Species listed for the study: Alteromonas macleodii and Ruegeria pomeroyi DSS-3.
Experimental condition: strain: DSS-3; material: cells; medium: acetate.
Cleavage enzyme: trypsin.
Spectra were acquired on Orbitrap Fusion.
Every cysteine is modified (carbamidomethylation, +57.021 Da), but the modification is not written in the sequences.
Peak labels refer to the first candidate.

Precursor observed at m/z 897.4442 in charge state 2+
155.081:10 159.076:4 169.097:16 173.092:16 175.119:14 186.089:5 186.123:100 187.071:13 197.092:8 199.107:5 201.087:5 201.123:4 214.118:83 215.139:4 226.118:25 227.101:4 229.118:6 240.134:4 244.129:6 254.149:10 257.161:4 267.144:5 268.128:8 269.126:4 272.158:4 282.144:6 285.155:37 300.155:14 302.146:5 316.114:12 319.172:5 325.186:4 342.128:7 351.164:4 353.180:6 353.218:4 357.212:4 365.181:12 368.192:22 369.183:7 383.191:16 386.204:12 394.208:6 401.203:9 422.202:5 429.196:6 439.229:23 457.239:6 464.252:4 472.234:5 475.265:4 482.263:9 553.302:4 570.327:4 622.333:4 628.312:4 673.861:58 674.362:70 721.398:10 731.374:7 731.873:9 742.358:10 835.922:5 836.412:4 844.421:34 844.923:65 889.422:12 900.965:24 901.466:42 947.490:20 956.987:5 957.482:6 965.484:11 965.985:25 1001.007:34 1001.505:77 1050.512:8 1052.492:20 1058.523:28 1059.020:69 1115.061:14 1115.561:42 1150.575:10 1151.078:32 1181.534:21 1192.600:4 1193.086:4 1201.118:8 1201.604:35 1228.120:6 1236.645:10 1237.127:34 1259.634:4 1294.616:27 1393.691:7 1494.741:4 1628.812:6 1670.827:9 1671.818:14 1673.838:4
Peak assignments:
175.119 y1
628.312 y6
742.358 y7
889.422 y8
1052.492 y9
1181.534 y10
1294.616 y11
1393.691 y12
1494.741 y13
187.071 b2
300.155 b3
401.203 b4
282.144 b3-H2O
383.191 b4-H2O
482.263 b5-H2O
159.076 a2
272.158 a3
Proposed peptide: EGLTVLEYFNSTHGAR
Estimated confidence: 0.90
Not ruled out: none
Modified residues: none
Elemental formula: C79H120N22O26
Precursor mass error: -0.3 ppm
Explained intensity: 12%
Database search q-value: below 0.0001
Observed mass: 1792.874 Da
Order not shown by the fragments: E1-G2, S11-A15